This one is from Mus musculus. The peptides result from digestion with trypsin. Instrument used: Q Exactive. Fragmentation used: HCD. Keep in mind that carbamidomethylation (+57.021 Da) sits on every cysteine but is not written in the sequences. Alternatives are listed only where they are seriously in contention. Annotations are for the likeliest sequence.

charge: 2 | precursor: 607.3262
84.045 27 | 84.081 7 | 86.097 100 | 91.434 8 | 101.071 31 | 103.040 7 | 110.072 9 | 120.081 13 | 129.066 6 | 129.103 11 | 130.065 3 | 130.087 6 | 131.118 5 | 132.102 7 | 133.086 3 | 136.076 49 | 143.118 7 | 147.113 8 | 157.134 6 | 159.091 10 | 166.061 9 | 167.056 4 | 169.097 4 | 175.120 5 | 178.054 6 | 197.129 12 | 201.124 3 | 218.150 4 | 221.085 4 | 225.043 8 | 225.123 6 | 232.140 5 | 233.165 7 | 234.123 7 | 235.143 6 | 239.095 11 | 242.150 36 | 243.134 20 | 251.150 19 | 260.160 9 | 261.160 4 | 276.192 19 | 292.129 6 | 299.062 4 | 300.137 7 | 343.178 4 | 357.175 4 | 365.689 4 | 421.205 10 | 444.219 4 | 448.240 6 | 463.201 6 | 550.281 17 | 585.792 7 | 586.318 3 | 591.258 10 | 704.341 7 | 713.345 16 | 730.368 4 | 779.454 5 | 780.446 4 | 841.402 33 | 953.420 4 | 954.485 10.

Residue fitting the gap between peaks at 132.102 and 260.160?
It works out to 128.058, which fits glutamine (Q) (residue mass 128.059).

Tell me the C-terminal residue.
Leucine or isoleucine, L/I.

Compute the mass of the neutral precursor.
With 1.00728 as the proton mass, (m/z − 1.00728) × 2 = 1212.638 Da.

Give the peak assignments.
y(1)	132.102
y(2)	260.160
b(2)	251.150
b(5)	550.281
b(6)	713.345
b(6)^2+	357.175
b(7)	841.402
b(7)^2+	421.205
b(8)	954.485
y(2)-H2O	242.150
y(2)-NH3	243.134
internal YQ	292.129
internal PMA	300.137
internal PMAY	463.201
internal PMAYQ	591.258
internal PMAYQL	704.341
immonium Q-NH3	84.045
immonium L/I	86.097
immonium Q	101.071
immonium H	110.072
immonium Y	136.076

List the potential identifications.
IHPMAYQLQL
Chance of being right: 0.99
Runners-up: -